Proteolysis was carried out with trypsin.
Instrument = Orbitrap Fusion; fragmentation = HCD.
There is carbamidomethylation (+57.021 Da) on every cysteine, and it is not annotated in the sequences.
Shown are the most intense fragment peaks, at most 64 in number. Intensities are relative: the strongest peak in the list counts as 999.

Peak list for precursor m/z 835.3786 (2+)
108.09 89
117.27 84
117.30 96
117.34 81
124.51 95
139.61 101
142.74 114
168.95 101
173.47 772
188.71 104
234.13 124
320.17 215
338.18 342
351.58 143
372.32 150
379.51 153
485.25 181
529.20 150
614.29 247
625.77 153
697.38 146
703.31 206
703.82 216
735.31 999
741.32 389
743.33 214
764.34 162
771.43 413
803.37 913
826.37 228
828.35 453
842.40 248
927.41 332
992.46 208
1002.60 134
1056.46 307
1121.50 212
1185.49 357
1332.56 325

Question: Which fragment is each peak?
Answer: 320.17 is b3-H2O, 338.18 is b3, 485.25 is b4, 614.29 is b5, 735.31 is y13(2+), 741.32 is y7, 743.33 is b6, 803.37 is precursor-CH4SO(2+), 826.37 is precursor-H2O(2+), 828.35 is y8, 842.40 is b7, 927.41 is y9, 992.46 is y10-CH4SO, 1056.46 is y10, 1121.50 is y11-CH4SO, 1185.49 is y11, 1332.56 is y12

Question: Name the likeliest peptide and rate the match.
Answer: LSHFEEVSGSM(+15.99)TSSR
Estimated probability: 99%

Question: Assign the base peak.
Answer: m/z 735.31, ion y13(2+), the last 13 residues (HFEEVSGSMTSSR), charge 2+.

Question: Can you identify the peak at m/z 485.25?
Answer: The peak at m/z 485.25 is assigned to b4, which represents the first 4 residues (LSHF), charge 1+.

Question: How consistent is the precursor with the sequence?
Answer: The deviation from the calculated m/z of 835.3780 is +0.8 ppm.

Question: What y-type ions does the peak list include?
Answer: y7, y8, y9, y10, y11, y12 and y13.